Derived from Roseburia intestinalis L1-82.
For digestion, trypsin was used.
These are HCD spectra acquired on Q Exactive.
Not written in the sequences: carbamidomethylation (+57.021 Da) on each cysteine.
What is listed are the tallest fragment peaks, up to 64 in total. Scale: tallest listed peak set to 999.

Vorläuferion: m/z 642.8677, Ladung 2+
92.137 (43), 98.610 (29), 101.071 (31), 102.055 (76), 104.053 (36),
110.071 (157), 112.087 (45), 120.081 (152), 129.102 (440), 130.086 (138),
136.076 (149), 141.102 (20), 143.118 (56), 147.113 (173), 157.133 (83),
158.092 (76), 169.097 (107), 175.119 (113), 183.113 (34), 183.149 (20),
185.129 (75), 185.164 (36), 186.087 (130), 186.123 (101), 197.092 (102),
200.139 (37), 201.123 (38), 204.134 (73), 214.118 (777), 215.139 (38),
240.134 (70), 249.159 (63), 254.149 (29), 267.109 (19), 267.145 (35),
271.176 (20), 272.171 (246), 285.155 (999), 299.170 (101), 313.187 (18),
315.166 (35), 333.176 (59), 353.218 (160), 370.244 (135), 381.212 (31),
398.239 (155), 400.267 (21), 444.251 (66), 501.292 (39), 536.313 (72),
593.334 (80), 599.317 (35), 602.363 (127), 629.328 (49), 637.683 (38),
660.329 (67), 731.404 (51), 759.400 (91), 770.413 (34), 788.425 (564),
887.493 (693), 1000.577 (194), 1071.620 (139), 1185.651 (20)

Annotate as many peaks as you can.
y1 147.113, y3 333.176, y5 602.363, y6 731.404, y7 788.425, y8 887.493, y8++ 444.251, y9 1000.577, y10 1071.620, y10++ 536.313, y11 1185.651, y11++ 593.334, b2 214.118, b3 285.155, b4 398.239, y1-H2O 129.102, y1-NH3 130.086, y3-H2O 315.166, y7-H2O 770.413, b2-NH3 197.092, b3-H2O 267.145, b4-NH3 381.212, a2 186.123, a4 370.244, int(AI-CO) 157.133, int(NA-CO) 158.092, int(AI) 185.129, int(NA) 186.087, int(NAI) 299.170, immonium E 102.055, immonium R-NH3 112.087

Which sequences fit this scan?
VNAIVGELRGEK, probability 95%

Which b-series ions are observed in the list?
b2, b3 and b4.

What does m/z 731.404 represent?
The ion at m/z 731.404 is y6, corresponding to the last 6 residues (ELRGEK), charge 1+.

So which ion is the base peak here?
The peak at m/z 285.155 belongs to b3, i.e. the first 3 residues (VNA), charge 1+.

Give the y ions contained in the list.
y1, y3, y5, y6, y7, y8, y9, y10 and y11.